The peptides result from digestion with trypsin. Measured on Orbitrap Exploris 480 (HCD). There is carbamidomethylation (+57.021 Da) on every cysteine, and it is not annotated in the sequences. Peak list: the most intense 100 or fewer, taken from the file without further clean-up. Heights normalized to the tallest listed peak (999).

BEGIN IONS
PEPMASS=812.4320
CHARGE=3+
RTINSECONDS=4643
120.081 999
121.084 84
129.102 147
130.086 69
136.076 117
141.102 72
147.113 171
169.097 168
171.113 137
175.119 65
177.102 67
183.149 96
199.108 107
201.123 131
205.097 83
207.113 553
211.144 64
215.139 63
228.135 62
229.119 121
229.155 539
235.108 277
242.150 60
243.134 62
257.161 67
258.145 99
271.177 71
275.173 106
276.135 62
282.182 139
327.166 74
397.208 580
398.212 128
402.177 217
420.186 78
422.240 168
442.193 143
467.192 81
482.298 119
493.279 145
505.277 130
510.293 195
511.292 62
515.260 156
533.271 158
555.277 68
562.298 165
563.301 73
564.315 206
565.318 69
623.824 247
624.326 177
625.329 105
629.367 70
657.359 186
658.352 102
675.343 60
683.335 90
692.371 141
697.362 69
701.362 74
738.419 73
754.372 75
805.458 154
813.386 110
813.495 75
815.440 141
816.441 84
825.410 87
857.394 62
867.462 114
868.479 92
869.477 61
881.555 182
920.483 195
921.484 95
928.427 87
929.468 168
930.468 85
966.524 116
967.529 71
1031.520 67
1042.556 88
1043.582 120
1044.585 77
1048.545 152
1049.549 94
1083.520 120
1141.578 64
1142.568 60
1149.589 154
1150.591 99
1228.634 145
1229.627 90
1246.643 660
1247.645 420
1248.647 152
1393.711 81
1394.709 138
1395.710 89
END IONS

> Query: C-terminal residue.
Lysine [K].

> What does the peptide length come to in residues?
23 residues in total.

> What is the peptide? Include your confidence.
SFAGGLPALDLFPTQDLQAAFQK
Match probability: 90%
Alternatives: none in contention

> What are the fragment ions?
120.081 (imm(F)), 121.084 (imm(F) iso1), 129.102 (y(1)-H2O), 130.086 (y(1)-NH3), 141.102 (internal PA-CO), 147.113 (y(1)), 169.097 (internal PA), 171.113 (internal GL), 183.149 (internal LP-CO), 199.108 (internal PT), 201.123 (internal LD-CO), 207.113 (a(2)), 211.144 (internal LP), 228.135 (internal GGL), 229.119 (internal LD), 235.108 (b(2)), 242.150 (internal LQ), 257.161 (y(2)-H2O), 258.145 (y(2)-NH3), 275.173 (y(2)), 276.135 (internal FQ), 282.182 (internal LPA), 327.166 (internal PTQ), 397.208 (internal PALD), 398.212 (internal PALD iso1), 402.177 (b(5)-H2O), 420.186 (b(5)), 422.240 (y(3)), 442.193 (internal PTQD), 493.279 (y(4)), 505.277 (a(6)), 510.293 (internal PALDL), 511.292 (internal PALDL iso1), 515.260 (b(6)-H2O), 533.271 (b(6)), 555.277 (internal PTQDL), 564.315 (y(5)), 565.318 (y(5) iso1), 623.824 (y(11)^2), 624.326 (y(11)^2 iso1), 657.359 (internal PALDLF), 675.343 (y(6)-NH3), 683.335 (internal PTQDLQ), 692.371 (y(6)), 697.362 (y(12)^2), 701.362 (b(8)), 805.458 (y(7)), 920.483 (y(8)), 921.484 (y(8) iso1), 929.468 (b(10)), 930.468 (b(10) iso1), 1031.520 (y(9)-NH3), 1042.556 (b(11)), 1048.545 (y(9)), 1049.549 (y(9) iso1), 1149.589 (y(10)), 1150.591 (y(10) iso1), 1228.634 (y(11)-H2O), 1229.627 (y(11)-H2O iso1), 1246.643 (y(11)), 1247.645 (y(11) iso1), 1248.647 (y(11) iso2), 1393.711 (y(12)), 1394.709 (y(12) iso1), 1395.710 (y(12) iso2)

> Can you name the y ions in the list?
y1, y2, y3, y4, y5, y6, y7, y8, y9, y10, y11 and y12.

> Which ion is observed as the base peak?
Peak m/z 120.081 -> imm(F): the immonium ion of phenylalanine.

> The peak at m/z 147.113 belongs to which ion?
At m/z 147.113: y(1), corresponding to the last residue (K), charge 1+.